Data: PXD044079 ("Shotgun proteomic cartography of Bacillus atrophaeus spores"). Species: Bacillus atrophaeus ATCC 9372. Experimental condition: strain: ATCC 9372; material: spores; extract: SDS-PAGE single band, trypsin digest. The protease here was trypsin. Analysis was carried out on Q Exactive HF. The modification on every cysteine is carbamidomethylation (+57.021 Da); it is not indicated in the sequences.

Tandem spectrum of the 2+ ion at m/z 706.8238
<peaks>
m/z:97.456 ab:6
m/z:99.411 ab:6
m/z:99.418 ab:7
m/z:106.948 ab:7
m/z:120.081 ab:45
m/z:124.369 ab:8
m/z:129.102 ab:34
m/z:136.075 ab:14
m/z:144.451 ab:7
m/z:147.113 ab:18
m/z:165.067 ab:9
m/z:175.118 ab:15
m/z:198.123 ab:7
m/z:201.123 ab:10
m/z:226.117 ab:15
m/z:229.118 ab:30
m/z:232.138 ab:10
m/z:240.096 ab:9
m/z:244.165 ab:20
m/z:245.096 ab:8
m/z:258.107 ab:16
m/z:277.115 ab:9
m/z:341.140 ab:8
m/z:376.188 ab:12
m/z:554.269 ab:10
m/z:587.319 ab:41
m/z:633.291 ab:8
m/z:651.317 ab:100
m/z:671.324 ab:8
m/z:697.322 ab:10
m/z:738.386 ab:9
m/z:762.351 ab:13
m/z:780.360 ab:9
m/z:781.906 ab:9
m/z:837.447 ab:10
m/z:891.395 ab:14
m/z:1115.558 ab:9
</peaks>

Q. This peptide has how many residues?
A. 11 amino acid residues.

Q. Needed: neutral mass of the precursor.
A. Take the m/z, subtract 1.00728, multiply what remains by 2, and you get 1411.633 Da.

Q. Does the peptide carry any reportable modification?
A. Yes, the peptide carries oxidation on M9.

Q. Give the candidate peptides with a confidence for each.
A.
* IDFEQEPPM[Oxidation]YK: 0.99

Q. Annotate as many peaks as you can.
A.
120.081	immonium F
129.102	y1-18
136.075	immonium Y
147.113	y1
201.123	a2
229.118	b2
240.096	int. EQ-18
245.096	int. PM[Oxidation]
258.107	int. EQ
376.188	b3
554.269	y4
587.319	y5-64
633.291	b5
651.317	y5
762.351	y6-18
780.360	y6
891.395	y7-17

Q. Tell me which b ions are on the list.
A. b2, b3 and b5.

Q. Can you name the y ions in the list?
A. y1, y4, y5 and y6.

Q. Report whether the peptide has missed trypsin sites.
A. Count: 0.